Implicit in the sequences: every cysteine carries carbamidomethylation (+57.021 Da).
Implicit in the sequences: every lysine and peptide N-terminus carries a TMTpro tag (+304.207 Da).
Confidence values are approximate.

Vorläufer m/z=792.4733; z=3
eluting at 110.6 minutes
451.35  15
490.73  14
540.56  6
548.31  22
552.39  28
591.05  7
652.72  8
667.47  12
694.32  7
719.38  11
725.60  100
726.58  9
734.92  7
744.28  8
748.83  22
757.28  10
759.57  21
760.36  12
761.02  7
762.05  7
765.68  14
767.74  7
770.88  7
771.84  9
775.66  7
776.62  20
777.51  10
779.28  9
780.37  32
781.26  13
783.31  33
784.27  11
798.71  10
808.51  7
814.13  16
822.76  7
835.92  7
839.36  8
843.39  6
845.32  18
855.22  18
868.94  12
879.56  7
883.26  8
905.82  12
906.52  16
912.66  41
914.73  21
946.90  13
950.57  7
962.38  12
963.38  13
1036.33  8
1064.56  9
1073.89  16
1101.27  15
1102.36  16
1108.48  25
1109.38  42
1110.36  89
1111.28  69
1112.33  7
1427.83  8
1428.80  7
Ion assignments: 451.35 = y(1) +K, 552.39 = y(2) +T, 667.47 = y(3) +D, 780.37 = y(4) +L, 879.56 = y(5) +V, 906.52 = y(10)²⁺, 694.32 = b(3) +FLE, 950.57 = b(5) +QQ, 1064.56 = b(6) +N, 748.83 = b(7)²⁺ +K, 798.71 = b(8)²⁺ +V, 855.22 = b(9)²⁺ +L, 912.66 = b(10)²⁺ +D, 963.38 = b(11)²⁺ +T, 781.26 = y(4) isotope
ID: FLEQQNKVLDTK, 99%
Mods: only the fixed ones
Calculated mass: 2374.4042 Da
Precursor error: -2.6 ppm
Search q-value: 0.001
Observed mass: 2374.398 Da

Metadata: Source species: Homo sapiens. Conditions of this sample: strain: HEK293A; material: cells; extract: streptavidin pulldown of biotinylated proteins; multiplexed conditions: Galphaq(Q209L)-TurboID, Galphaq(wild type)-TurboID, TurboID-CaaX control. Cleaved with trypsin. Data were collected with CID fragmentation on Orbitrap Fusion. The fragment scans are low resolution (about ±0.5 m/z).